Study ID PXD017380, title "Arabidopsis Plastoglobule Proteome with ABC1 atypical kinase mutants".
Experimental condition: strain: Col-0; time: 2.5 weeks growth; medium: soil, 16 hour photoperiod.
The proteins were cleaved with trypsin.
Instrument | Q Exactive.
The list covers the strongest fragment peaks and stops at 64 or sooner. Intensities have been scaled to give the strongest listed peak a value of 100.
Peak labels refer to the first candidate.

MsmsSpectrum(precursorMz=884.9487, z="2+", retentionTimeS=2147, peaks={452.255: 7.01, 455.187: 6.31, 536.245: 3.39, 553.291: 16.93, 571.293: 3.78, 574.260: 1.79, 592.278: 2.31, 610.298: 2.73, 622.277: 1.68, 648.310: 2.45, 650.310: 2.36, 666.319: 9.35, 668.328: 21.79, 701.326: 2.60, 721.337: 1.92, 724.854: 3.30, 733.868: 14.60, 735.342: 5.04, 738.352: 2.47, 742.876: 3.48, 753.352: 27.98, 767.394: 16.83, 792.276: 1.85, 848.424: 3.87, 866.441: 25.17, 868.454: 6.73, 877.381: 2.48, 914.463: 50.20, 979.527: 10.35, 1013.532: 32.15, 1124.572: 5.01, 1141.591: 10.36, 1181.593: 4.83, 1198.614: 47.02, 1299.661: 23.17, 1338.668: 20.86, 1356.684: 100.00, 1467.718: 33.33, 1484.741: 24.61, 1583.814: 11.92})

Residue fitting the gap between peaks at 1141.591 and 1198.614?
The gap equals 57.023 and corresponds to glycine (G), which has a residue mass of 57.021.

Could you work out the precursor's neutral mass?
Taking the proton mass 1.00728 off the m/z and then multiplying by 2 gives 1767.883 Da.

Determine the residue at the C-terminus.
Lysine, i.e. K.

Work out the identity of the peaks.
mz,ion
452.255,y(4)
668.328,y(6)
767.394,y(7)
914.463,y(8)
1013.532,y(9)
1141.591,y(10)
1198.614,y(11)
1299.661,y(12)
1356.684,y(13)
1484.741,y(14)
742.876,y(14)^2
1583.814,y(15)
650.310,y(6)-H2O
1124.572,y(10)-NH3
1181.593,y(11)-NH3
1338.668,y(13)-H2O
1467.718,y(14)-NH3
733.868,y(14)-H2O^2
610.298,b(7)-H2O
738.352,b(8)-H2O

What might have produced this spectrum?
GQVQGTGQVFVDTFGTK [0.99]